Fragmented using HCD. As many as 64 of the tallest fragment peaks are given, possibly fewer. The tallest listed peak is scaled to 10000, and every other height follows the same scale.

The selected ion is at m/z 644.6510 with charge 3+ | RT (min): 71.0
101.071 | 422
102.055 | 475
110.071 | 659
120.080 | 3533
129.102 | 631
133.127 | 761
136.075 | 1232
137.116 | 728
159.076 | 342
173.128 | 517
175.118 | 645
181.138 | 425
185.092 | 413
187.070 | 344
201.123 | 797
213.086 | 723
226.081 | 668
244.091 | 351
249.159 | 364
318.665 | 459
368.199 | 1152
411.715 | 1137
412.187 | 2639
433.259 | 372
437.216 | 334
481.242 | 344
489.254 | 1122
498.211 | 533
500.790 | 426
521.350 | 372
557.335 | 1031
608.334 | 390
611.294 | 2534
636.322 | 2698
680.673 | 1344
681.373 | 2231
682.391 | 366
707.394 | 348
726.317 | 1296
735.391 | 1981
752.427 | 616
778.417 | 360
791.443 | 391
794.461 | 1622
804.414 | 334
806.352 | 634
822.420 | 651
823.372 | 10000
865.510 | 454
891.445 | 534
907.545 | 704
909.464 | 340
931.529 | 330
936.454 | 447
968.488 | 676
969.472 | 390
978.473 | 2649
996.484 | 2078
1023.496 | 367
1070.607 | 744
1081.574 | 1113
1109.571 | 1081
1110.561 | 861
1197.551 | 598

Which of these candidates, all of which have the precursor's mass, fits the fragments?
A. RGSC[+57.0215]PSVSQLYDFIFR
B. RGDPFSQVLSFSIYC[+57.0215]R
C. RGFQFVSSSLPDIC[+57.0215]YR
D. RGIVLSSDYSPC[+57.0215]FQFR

C; RGFQFVSSSLPDIC[+57.0215]YR.

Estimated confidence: firm, 99%
Ions assigned:
imm(Q): 101.071
imm(F): 120.080
imm(Y): 136.075
int SL-CO: 173.128
y1: 175.118
int PD-CO: 185.092
int SL: 201.123
int PD: 213.086
b5(2+): 318.665
b6(2+): 368.199
b7(2+): 411.715
y6(2+): 412.187
b4: 489.254
y3: 498.211
y4: 611.294
b5: 636.322
a6: 707.394
y5: 726.317
b6: 735.391
b7-H2O: 804.414
y6-NH3: 806.352
b7: 822.420
y6: 823.372
b8-H2O: 891.445
y7: 936.454
a9: 968.488
b9-H2O: 978.473
b9: 996.484
y8: 1023.496
a10: 1081.574
b10: 1109.571
y10: 1197.551